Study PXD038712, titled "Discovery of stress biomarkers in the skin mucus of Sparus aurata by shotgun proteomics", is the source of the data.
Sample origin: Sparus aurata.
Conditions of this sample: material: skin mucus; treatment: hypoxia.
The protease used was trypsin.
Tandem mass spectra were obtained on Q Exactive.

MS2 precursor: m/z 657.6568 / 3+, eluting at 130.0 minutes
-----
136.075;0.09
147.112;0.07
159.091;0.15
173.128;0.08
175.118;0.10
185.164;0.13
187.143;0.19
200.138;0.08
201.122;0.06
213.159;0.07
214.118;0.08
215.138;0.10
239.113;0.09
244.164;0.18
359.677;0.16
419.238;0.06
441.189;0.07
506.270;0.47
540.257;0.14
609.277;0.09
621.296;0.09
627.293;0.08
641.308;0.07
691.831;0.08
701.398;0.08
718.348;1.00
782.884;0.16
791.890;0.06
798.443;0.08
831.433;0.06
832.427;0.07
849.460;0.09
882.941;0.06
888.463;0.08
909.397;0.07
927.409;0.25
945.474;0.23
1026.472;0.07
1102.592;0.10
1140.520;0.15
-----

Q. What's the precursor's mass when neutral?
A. Multiplying (m/z − 1.00728) by 3 gives a neutral mass of 1969.949 Da.

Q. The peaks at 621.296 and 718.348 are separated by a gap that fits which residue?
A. Spacing 97.052 -> proline (P), residue mass 97.053.

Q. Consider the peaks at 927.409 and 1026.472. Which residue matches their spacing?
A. Peak-to-peak difference 99.063; matches valine (V), residue mass 99.068.

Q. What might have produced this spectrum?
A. HTAMVSWGGVNIPDSPFR
Reliability: firm, 99%

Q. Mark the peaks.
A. y1 175.118, y3 419.238, y4 506.270, y5 621.296, y6 718.348, y6 2+ 359.677, y7 831.433, y8 945.474, b2 239.113, b4 441.189, b5 540.257, b6 627.293, b9 927.409, b10 1026.472, b11 1140.520, b6-H2O 609.277, b9-H2O 909.397, VN internal 214.118, W immonium 159.091